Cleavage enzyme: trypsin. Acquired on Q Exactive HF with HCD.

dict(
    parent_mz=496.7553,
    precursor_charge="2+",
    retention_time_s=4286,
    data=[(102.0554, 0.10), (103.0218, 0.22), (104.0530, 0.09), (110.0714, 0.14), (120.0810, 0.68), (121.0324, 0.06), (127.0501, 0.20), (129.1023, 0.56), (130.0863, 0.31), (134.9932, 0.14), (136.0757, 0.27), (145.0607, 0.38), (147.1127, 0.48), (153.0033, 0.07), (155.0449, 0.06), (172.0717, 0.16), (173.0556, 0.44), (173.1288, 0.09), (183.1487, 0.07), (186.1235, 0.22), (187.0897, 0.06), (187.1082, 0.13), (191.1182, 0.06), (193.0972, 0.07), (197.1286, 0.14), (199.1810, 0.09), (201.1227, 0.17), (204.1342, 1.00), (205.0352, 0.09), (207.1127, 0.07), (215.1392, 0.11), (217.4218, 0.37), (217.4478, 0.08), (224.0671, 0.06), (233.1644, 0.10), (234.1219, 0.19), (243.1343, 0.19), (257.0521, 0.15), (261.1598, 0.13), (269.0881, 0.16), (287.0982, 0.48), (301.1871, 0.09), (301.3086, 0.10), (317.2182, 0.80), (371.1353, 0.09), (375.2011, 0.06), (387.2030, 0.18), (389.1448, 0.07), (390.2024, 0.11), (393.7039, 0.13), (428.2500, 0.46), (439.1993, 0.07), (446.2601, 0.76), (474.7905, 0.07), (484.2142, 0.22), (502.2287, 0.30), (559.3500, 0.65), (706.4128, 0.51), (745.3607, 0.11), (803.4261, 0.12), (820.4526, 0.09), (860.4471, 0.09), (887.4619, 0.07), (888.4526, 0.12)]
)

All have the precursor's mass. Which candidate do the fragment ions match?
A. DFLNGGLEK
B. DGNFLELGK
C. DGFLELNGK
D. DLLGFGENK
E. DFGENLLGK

Answer: B (DGNFLELGK). b and y ions matched: 2 for A, 9 for B, 4 for C, 3 for D and 3 for E.

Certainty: high, 99%
Assigned peaks:
* 147.1127 = y1
* 204.1342 = y2
* 317.2182 = y3
* 446.2601 = y4
* 559.3500 = y5
* 706.4128 = y6
* 820.4526 = y7
* 173.0556 = b2
* 287.0982 = b3
* 129.1023 = y1-H2O
* 130.0863 = y1-NH3
* 186.1235 = y2-H2O
* 187.1082 = y2-NH3
* 428.2500 = y4-H2O
* 803.4261 = y7-NH3
* 860.4471 = y8-NH3
* 155.0449 = b2-H2O
* 269.0881 = b3-H2O
* 145.0607 = a2
* 172.0717 = int GN
* 215.1392 = int LE-CO
* 233.1644 = int FL-CO
* 243.1343 = int LE
* 261.1598 = int FL
* 375.2011 = int NFL
* 390.2024 = int FLE
* 102.0554 = imm. E
* 120.0810 = imm. F